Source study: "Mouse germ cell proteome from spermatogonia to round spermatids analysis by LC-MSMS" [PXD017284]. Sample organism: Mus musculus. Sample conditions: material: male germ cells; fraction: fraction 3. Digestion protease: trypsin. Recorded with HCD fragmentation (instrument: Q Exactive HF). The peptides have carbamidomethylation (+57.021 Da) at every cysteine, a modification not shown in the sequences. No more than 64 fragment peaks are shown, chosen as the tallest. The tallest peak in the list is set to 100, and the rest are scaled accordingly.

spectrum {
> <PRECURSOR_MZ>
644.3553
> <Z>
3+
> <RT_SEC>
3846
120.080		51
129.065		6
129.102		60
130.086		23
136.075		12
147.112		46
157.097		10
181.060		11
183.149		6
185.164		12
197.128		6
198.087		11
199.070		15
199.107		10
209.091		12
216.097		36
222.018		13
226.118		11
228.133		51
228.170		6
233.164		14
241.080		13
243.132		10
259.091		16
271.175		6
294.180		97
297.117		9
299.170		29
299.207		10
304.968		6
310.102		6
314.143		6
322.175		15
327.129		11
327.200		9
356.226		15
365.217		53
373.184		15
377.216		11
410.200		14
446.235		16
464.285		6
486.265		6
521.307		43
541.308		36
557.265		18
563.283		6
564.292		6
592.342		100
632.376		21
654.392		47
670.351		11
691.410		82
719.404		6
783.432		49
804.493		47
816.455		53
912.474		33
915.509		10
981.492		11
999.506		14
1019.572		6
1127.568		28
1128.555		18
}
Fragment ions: 147.112 (y1 +K); 294.180 (y2 +F); 365.217 (y3 +A); 464.285 (y4 +V); 521.307 (y5 +G); 592.342 (y6 +A); 691.410 (y7 +V); 804.493 (y8 +L); 228.170 (b2 +KV); 356.226 (b3 +Q); 541.308 (b6 +GGA); 654.392 (b7 +L); 783.432 (b8 +E); 912.474 (b9 +E); 999.506 (b10 +S); 1127.568 (b11 +Q); 564.292 (b11^2+); 129.102 (y1-18); 130.086 (y1-17); 981.492 (b10-18); 129.065 (internal GA); 157.097 (internal GV); 198.087 (internal SQ-18); 216.097 (internal SQ); 228.133 (internal VQ); 241.080 (internal EE-18); 243.132 (internal LE); 259.091 (internal EE); 299.170 (internal GGAL); 314.143 (internal QGGA); 327.200 (internal VAGV); 120.080 (immonium F)
Peptide candidates:
* KVQGGALEESQLVAGVAFK (almost certain, 99%)
PTMs: none
Formula: C86H143N23O27
Monoisotopic mass: 1930.0524 Da
From protein: T-complex protein 1 subunit eta (Cct7, P80313)
Species: Mus musculus
Neutral mass: 1930.044 Da
Stretches of unproven order: K1-V2, G4-A6